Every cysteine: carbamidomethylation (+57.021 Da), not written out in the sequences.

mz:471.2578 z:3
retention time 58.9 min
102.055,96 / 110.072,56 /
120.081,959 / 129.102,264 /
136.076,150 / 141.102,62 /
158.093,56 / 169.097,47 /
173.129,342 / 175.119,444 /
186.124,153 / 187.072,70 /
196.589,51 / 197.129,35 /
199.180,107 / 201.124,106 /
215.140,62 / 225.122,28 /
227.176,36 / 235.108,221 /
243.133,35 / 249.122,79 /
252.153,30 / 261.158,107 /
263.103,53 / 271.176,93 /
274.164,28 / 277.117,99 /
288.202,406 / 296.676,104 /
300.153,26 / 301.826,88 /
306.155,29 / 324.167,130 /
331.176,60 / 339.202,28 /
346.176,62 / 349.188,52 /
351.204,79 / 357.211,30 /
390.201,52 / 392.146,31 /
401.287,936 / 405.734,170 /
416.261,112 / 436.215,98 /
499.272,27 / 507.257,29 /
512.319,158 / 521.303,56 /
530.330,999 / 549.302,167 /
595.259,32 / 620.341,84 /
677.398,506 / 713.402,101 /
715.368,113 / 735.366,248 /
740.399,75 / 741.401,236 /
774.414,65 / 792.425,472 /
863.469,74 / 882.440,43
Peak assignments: 102.055 -> imm(E), 120.081 -> imm(F), 136.076 -> imm(Y), 158.093 -> y1-NH3, 169.097 -> b2-NH3, 173.129 -> internal SL-CO, 175.119 -> y1, 186.124 -> b2, 187.072 -> internal AD, 199.180 -> internal IL-CO, 201.124 -> internal SL, 215.140 -> internal EI-CO, 225.122 -> internal EI-H2O, 227.176 -> internal IL, 235.108 -> internal DF-CO, 243.133 -> internal EI, 249.122 -> internal FE-CO, 263.103 -> internal DF, 271.176 -> y2-NH3, 277.117 -> internal FE, 288.202 -> y2, 300.153 -> internal LAD, 331.176 -> b3-H2O, 339.202 -> y5²⁺, 349.188 -> b3, 390.201 -> internal FEI, 392.146 -> internal DFE, 401.287 -> y3, 436.215 -> b4, 512.319 -> y4-H2O, 530.330 -> y4, 549.302 -> b5, 620.341 -> b6, 677.398 -> y5, 735.366 -> b7, 774.414 -> y6-H2O, 792.425 -> y6, 863.469 -> y7, 882.440 -> b8
Plausible peptides:
* GKYSLADFEILR	99%
Mods: none
Formula: C65H102N16O19
Theoretical neutral mass: 1410.7507 Da
Precursor mass error: +0.6 ppm
Matched intensity: 79%
Bonds covered: 10 of 11
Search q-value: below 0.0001
Species: Sordaria macrospora
Neutral mass: 1410.752 Da
Order not fixed by the main ion series: G1-K2

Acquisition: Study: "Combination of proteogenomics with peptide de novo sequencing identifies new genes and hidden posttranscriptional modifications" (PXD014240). Biological source: Sordaria macrospora. Experimental condition: strain: R19027 (wild type); genotype: wild type; genome: PRJNA391581; material: mycelium; time: 7 days; medium: BMM liquid medium; method: trypsin digestion, pH 8. Digestion: trypsin.